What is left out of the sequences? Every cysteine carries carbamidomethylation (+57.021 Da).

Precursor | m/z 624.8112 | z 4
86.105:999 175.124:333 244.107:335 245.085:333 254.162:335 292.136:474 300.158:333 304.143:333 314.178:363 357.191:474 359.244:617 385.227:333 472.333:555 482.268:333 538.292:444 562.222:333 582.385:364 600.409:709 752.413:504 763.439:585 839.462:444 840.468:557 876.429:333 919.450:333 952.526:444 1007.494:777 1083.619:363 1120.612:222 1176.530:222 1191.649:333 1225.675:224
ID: GADFDSWGQLVEAIDEYQILAR
Est. probability: 0.90
Formula: C112H166N28O37 | Calculated mass: 2495.1969 Da | Matched intensity: 25% | Backbone bonds with an ion: 8 of 21 | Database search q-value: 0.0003 | From protein: Axin interactor, dorsalization-associated protein (AIDA, Q96BJ3) | Position in protein: 19-40 | Species: Homo sapiens | Precursor neutral mass: 2495.216 Da | Stretches of unproven order: G1-S6, W7-V11, I14-E16, Y17-Q18, L20-A21
Peak labels:
86.105 999 unknown
175.124 333 y1
244.107 335 unknown
245.085 333 unknown
254.162 335 unknown
292.136 474 unknown
300.158 333 unknown
304.143 333 unknown
314.178 363 unknown
357.191 474 unknown
359.244 617 y3
385.227 333 unknown
472.333 555 y4
482.268 333 unknown
538.292 444 unknown
562.222 333 unknown
582.385 364 unknown
600.409 709 unknown
752.413 504 unknown
763.439 585 y6
839.462 444 unknown
840.468 557 unknown
876.429 333 unknown
919.450 333 unknown
952.526 444 y16++
1007.494 777 unknown
1083.619 363 unknown
1120.612 222 y9
1176.530 222 b11
1191.649 333 y10
1225.675 224 unknown

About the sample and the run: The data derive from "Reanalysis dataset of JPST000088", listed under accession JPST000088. Organism: Homo sapiens. Enzyme used for proteolysis: trypsin. Instrument of acquisition: TripleTOF 5600.